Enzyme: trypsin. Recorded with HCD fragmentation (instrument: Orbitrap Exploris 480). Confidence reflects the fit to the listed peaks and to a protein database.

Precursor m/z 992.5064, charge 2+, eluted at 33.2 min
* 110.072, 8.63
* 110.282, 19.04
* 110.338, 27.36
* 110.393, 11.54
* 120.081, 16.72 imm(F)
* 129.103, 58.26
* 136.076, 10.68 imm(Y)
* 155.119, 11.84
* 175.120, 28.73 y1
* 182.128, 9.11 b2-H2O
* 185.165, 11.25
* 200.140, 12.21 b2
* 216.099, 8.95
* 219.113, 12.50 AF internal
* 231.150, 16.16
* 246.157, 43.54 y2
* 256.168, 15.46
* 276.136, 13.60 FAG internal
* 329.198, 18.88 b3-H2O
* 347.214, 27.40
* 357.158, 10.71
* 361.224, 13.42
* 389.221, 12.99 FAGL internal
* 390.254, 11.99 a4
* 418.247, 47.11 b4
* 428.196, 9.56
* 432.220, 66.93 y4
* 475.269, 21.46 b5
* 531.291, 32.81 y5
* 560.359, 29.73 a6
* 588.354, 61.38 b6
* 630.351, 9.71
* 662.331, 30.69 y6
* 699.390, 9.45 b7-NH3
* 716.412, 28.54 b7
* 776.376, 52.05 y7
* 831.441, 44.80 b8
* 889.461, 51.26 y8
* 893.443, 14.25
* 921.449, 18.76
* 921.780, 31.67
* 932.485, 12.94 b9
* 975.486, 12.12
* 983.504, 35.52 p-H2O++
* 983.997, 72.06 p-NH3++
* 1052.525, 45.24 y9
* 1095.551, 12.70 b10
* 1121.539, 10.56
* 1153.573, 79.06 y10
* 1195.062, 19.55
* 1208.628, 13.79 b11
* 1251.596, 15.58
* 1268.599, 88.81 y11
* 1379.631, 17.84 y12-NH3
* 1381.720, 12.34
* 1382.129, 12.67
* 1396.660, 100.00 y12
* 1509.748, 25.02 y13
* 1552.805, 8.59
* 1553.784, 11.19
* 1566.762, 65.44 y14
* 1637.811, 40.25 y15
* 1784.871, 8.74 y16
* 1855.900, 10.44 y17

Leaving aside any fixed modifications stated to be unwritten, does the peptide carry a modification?
No reportable modification.

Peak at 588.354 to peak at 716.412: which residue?
Gap: 128.058 | Match: glutamine (Q) | Residue mass: 128.059

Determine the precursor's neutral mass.
Mass (neutral) 1982.998 Da, computed as (m/z − 1.00728) × 2.

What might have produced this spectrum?
* KAFAGLQDTYLNMVGEAR | near certain, 99%

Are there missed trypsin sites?
Missed sites: 1, after K1.